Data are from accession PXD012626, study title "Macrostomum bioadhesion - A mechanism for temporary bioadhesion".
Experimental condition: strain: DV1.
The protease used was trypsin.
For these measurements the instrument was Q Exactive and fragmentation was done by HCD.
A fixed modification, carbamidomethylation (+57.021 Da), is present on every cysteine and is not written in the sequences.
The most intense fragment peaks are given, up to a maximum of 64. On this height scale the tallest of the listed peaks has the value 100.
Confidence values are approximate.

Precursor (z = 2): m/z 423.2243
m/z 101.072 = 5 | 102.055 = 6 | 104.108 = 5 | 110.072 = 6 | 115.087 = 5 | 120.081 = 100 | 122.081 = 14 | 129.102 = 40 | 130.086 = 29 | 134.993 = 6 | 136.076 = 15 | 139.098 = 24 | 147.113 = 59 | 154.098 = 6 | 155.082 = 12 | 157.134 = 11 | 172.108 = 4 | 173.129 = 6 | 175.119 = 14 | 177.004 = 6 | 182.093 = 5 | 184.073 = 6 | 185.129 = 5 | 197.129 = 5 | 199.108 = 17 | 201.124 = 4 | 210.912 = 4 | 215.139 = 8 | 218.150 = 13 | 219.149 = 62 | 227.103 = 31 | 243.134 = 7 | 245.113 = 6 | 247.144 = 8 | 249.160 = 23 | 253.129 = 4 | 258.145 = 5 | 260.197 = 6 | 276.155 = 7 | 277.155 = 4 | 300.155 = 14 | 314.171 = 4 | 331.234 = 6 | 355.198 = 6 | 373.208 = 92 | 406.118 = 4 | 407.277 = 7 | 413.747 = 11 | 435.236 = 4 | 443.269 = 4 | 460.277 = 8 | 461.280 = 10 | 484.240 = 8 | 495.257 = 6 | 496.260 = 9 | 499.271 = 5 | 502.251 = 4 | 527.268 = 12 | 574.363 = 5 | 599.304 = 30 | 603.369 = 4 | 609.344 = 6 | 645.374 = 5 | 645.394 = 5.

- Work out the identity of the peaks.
  147.113 y(1) +K, 276.155 y(2) +E, 373.208 y(3) +P, 502.251 y(4) +E, 599.304 y(5) +P, 300.155 y(5)++, 247.144 b(2) +VF, 129.102 y(1)-H2O, 130.086 y(1)-NH3, 258.145 y(2)-H2O, 355.198 y(3)-H2O, 484.240 y(4)-H2O, 219.149 a(2), 199.108 int. PE-CO, 227.103 int. PE, 102.055 immonium E, 120.081 immonium F

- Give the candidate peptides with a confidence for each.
  1) VFPEPEK (98%)